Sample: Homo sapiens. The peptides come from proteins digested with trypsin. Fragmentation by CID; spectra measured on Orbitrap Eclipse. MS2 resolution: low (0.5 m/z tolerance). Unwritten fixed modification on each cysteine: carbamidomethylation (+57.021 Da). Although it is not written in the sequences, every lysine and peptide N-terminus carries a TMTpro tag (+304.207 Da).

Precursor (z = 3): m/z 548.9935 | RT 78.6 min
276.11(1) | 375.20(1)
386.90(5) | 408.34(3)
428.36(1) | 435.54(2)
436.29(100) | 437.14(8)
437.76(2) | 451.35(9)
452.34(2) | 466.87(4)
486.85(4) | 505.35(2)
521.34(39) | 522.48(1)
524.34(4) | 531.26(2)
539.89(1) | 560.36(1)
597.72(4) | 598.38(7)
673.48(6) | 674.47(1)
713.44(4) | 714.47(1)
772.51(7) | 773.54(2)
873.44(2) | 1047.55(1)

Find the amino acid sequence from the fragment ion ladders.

The neutral mass of the precursor (m/z 548.9935, 3+) is 1643.959 Da.

y-ion series, C-terminus onward, starting at 19.018 (water plus a proton):
y1 451.35: +432.33 = K(+304.21)
y2 598.38: +147.03 = F
y3 713.44: +115.06 = D
y4 873.44: +160.00 = C(+57.02)
Last y ion to whole peptide (MH+): 771.53 = a gap that this step does not resolve

b ladder, starting at 1.007 for a proton, read from the N-terminus:
b(n) 560.36: +559.35 = a mass that would fit R + V, after taking off the terminal +304.21
b(n) 673.48: +113.12 = L/I
b(n) 772.51: +99.03 = V
b(n) 1047.55: +275.04 = a mass that would fit C(+57.02) + D, or F + Q, or M(+15.99) + Q
The whole peptide (MH+ - H2O) lies 579.41 above the last b ion, matching a mass that would fit F + K(+304.21), or K(+304.21) + M(+15.99)

That gives (559.35 Da)LVCDFK; these steps do not settle the rest. Each L may be isoleucine.

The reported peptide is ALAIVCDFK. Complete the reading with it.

559.35 Da is (+304.21)-ALA, whose residues add up to 559.365.
The peptide's calculated mass is 1643.957 Da.

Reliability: confident, 99%
What each peak is: 451.35: y1; 772.51: b5; 598.38: y2; 673.48: b4; 386.90: b5^2+; 713.44: y3; 597.72: b8^2+; 466.87: b6^2+; 486.85: y5^2+; 524.34: b7^2+; 873.44: y4; 773.54: b5 M+1; 452.34: y1 M+1; 674.47: b4 M+1; 560.36: b3; 714.47: y3 M+1; 1047.55: b7